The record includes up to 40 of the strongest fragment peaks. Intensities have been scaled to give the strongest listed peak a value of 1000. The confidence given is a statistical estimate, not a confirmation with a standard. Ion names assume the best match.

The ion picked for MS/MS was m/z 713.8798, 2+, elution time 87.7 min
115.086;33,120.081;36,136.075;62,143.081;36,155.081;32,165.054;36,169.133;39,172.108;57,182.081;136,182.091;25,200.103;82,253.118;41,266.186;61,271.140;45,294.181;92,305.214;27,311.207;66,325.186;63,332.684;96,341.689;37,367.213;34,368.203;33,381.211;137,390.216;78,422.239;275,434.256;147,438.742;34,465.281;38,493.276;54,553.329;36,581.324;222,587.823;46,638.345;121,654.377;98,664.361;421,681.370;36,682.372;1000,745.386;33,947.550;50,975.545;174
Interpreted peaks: 115.09 -> internal AA-CO, 120.08 -> imm. F, 136.08 -> imm. Y, 143.08 -> internal AA, 172.11 -> internal QA-CO, 182.08 -> y1, 200.10 -> internal QA, 253.12 -> y2, 271.14 -> internal QAA, 294.18 -> internal PPV, 305.21 -> tag ion, 325.19 -> internal PVQ, 422.24 -> internal PPVQ, 434.26 -> b1, 493.28 -> internal PPVQA, 553.33 -> a2, 581.32 -> b2, 654.38 -> a3, 664.36 -> b3-H2O, 682.37 -> b3, 745.39 -> y7, 947.55 -> a6, 975.55 -> b6
Ranked matches:
1. [TMTpro]-EFTPPVQAAY	0.99
Chemical formula: C61[13C]7H100N12[15N]2O19; Calculated mass: 1425.7465 Da; Precursor error: -1.0 ppm; Intensity explained: 77%; Bonds covered: 6 of 9; Species: Homo sapiens; Observed mass: 1425.745 Da; Specificity: one end was not made by the enzyme

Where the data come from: Material from Homo sapiens was analysed. Proteolysis: trypsin. Precursors were fragmented using HCD; instrument: Orbitrap Exploris 480.